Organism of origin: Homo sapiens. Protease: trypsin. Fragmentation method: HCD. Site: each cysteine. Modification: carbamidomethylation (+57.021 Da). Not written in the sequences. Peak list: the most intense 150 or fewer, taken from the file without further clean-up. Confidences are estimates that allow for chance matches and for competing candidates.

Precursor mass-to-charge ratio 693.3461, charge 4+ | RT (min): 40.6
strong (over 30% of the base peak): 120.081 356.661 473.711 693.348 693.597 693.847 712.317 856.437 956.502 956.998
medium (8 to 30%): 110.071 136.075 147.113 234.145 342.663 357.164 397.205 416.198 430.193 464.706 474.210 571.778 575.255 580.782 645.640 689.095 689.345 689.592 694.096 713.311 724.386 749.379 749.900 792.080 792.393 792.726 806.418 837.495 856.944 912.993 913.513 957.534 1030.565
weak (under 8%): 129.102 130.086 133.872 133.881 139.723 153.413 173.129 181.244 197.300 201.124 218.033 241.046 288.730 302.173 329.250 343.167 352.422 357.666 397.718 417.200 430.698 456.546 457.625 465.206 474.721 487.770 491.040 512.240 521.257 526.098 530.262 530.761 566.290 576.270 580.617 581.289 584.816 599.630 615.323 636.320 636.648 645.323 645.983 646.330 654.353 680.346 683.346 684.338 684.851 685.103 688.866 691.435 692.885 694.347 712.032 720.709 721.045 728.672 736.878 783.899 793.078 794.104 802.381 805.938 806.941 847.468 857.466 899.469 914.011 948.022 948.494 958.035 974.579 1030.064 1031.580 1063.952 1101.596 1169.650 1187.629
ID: (ac)-DRFNHFSLTLNTNHGHILVDYSK
Match confidence: 99%
Calculated mass: 2769.3623 Da; Precursor mass error: -2.5 ppm; Bond coverage: 16 of 22; Species: Homo sapiens
Peak identities: 110.07 -> immonium H, 120.08 -> immonium F, 129.10 -> y1-H2O, 130.09 -> y1-NH3, 136.08 -> immonium Y, 147.11 -> y1, 173.13 -> SL-CO internal, 201.12 -> SL internal, 234.15 -> y2, 302.17 -> SLT internal, 356.66 -> b5 2+, 357.16 -> b5 2+ 13C, 357.67 -> b5 2+ 13C2, 397.21 -> y3, 430.19 -> b6 2+, 430.70 -> b6 2+ 13C, 464.71 -> b7-H2O 2+, 465.21 -> b7-H2O 2+ 13C, 473.71 -> b7 2+, 474.21 -> b7 2+ 13C, 487.77 -> y8 2+, 512.24 -> y4, 521.26 -> b8-H2O 2+, 530.26 -> b8 2+, 530.76 -> b8 2+ 13C, 571.78 -> b9-H2O 2+, 575.26 -> b4, 580.62 -> b14 3+, 580.78 -> b9 2+, 584.82 -> y10 2+, 599.63 -> b15 3+, 683.35 -> y12-H2O 2+, 689.10 -> parent-NH3 4+, 689.35 -> parent-NH3 4+ 13C, 689.59 -> parent-NH3 4+ 13C2, 693.35 -> parent 4+, 693.60 -> parent 4+ 13C, 693.85 -> parent 4+ 13C2, 694.10 -> parent 4+ 13C3, 712.32 -> b5, 720.71 -> b18 3+, 721.05 -> b18 3+ 13C, 724.39 -> y6, 749.38 -> y13 2+, 856.44 -> y15 2+, 856.94 -> y15 2+ 13C, 912.99 -> y16 2+, 956.50 -> y17 2+, 957.00 -> y17 2+ 13C